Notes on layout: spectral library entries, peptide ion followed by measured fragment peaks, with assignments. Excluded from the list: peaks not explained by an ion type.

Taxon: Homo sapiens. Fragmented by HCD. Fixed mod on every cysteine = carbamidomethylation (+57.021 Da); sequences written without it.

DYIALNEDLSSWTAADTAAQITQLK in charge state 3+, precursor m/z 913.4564
[1691.859]=7 y16; [1604.823]=6 y15; [1517.797]=7 y14; [1331.715]=31 y13; [1313.715]=8 y13-H2O
[1230.671]=37 y12; [1213.646]=7 y12-NH3; [1212.649]=6 y12-H2O; [1159.632]=49 y11; [1141.625]=11 y11-H2O
[1117.500]=8 b10-NH3; [1088.593]=54 y10; [1071.578]=7 y10-NH3; [1070.584]=6 y10-H2O; [1047.505]=12 b9
[1030.469]=9 b9-NH3; [1029.485]=5 b9-H2O; [973.570]=36 y9; [934.413]=10 b8; [917.387]=7 b8-NH3
[872.523]=39 y8; [819.389]=10 b7; [801.485]=70 y7; [730.447]=29 y6; [713.424]=10 y6-NH3
[673.323]=7 b6-NH3; [602.386]=29 y5; [576.302]=21 b5; [548.308]=6 a5; [489.303]=57 y4
[463.218]=67 b4; [435.224]=5 a4; [392.181]=78 b3; [388.256]=19 y3; [371.228]=11 y3-NH3
[370.247]=9 y3-H2O; [364.187]=6 a3; [343.198]=7 internal QIT; [288.121]=6 internal ADT; [279.097]=100 b2
[270.106]=8 internal ADT-H2O; [260.197]=24 y2; [251.102]=71 a2; [244.093]=12 internal NE; [230.113]=8 internal TQ
[217.082]=5 internal DT; [201.124]=6 internal LS; [200.103]=6 internal AQ
Confidence: almost certain

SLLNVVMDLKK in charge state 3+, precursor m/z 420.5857
[946.542]=7 y8; [832.497]=15 y7; [733.428]=28 y6; [634.360]=32 y5; [530.316]=6 y9++
[527.317]=6 b5; [521.802]=1 y9-NH3++; [510.293]=3 b5-NH3; [503.317]=8 y4; [488.257]=1 internal MDLK
[473.774]=3 y8++; [459.226]=2 internal VMDL; [428.251]=4 b4; [388.292]=9 y3; [360.159]=3 internal MDL
[346.144]=4 internal VMD; [327.202]=9 internal LNV; [314.209]=3 b3; [275.207]=8 y2; [257.196]=1 y2-H2O
[247.075]=3 internal MD; [242.186]=6 internal LK; [228.134]=32 internal LN; [227.176]=3 internal LL; [214.118]=6 internal NV
[201.124]=17 b2; [200.139]=1 internal LN-CO; [199.181]=4 internal LL-CO; [199.144]=1 internal VV; [186.124]=15 internal NV-CO
[183.113]=6 b2-H2O; [173.129]=100 a2; [171.149]=1 internal VV-CO; [147.113]=5 y1; [130.087]=3 y1-NH3
[129.102]=23 y1-H2O; [104.053]=3 Imm-M
Confidence: almost certain